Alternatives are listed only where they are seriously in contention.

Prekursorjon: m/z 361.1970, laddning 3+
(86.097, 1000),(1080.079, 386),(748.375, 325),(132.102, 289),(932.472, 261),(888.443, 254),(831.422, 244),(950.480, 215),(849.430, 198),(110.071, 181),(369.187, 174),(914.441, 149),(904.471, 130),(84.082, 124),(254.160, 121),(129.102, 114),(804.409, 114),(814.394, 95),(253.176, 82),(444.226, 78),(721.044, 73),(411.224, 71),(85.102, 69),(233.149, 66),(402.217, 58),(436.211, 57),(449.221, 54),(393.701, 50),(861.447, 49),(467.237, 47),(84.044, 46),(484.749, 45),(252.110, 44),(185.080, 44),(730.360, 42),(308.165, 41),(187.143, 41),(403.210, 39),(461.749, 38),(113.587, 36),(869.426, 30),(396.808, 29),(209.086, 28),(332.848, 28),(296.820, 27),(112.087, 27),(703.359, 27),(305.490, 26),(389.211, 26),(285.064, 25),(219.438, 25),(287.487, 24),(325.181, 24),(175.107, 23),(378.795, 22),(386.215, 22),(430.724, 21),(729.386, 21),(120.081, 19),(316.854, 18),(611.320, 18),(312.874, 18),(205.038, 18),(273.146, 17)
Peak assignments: 132.102: y(1); 233.149: y(2); 254.160: b(2); 369.187: b(3); 611.320: b(5); 748.375: b(6); 849.430: b(7); 950.480: b(8); 831.422: b(7)-H2O; 932.472: b(8)-H2O; 252.110: int NH; 84.082: Imm-K-NH3; 86.097: Imm-L/I; 110.071: Imm-H; 112.087: Imm-R-NH3
Proposed peptide: RPDKNHTTI, probability 99%
Calculated monoisotopic mass: 1080.5676 Da
Intensity explained: 54%
Bonds covered: 6 of 8

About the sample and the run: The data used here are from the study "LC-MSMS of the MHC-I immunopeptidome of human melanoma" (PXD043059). Sample organism: Homo sapiens. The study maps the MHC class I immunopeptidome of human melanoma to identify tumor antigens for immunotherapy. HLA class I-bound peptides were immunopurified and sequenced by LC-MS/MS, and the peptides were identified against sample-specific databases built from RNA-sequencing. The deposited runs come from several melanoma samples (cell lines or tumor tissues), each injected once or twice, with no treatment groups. Sample conditions: extract: MHC class I immunoprecipitated peptides. The peptides were not produced by a protease digestion step. The instrument used was orbitrap.